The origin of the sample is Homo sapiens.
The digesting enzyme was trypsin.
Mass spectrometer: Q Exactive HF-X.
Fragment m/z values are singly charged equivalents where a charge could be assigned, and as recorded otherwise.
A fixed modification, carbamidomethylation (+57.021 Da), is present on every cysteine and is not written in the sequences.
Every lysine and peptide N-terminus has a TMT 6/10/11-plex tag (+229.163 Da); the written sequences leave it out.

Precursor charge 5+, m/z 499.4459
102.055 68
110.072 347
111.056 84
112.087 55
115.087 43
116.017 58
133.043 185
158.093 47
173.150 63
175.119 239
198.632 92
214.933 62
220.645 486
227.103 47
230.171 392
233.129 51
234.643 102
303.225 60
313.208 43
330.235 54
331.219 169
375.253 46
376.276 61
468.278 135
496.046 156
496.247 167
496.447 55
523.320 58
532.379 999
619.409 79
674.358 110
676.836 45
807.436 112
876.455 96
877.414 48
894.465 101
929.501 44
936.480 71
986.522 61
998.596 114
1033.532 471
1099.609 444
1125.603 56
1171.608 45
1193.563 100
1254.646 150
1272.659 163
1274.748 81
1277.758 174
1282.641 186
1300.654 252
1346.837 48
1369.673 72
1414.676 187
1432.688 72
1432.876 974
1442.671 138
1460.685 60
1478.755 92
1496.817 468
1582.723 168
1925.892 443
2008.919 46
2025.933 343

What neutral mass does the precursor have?
With 1.00728 as the proton mass, (m/z − 1.00728) × 5 = 2492.193 Da.

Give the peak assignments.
{"175.119": "y1 +R", "532.379": "y2 +K", "807.436": "y4 +CD", "936.480": "y5 +E", "1033.532": "y6 +P", "1193.563": "y7 +C", "1582.723": "y10 +PYE", "2025.933": "y14", "331.219": "b1 +T", "468.278": "b2 +H", "234.643": "b2++", "1171.608": "b8", "1300.654": "b9 +E", "1460.685": "b10 +C", "158.093": "y1-NH3", "2008.919": "y14-NH3", "894.465": "b6-NH3", "1282.641": "b9-H2O", "1442.671": "b10-H2O", "303.225": "a1", "1272.659": "a9", "1432.688": "a10", "496.046": "p-NH3^5", "227.103": "int(PE)", "102.055": "Imm-E", "110.072": "Imm-H", "112.087": "Imm-R-NH3", "133.043": "Imm-C(cam)", "230.171": "cleaved tag", "496.247": "p-NH3^5 isotope", "496.447": "p-NH3^5 2nd isotope"}

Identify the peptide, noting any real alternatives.
1. THTGERPYECPECDKR (prob. 99%)

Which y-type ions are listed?
y1, y2, y4, y5, y6, y7, y10 and y14.

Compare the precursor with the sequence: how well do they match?
The calculated m/z equals 499.4461; accordingly, the error equals -0.4 ppm.

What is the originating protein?
Zinc finger protein 771 (ZNF771, Q7L3S4), residues 112 to 127.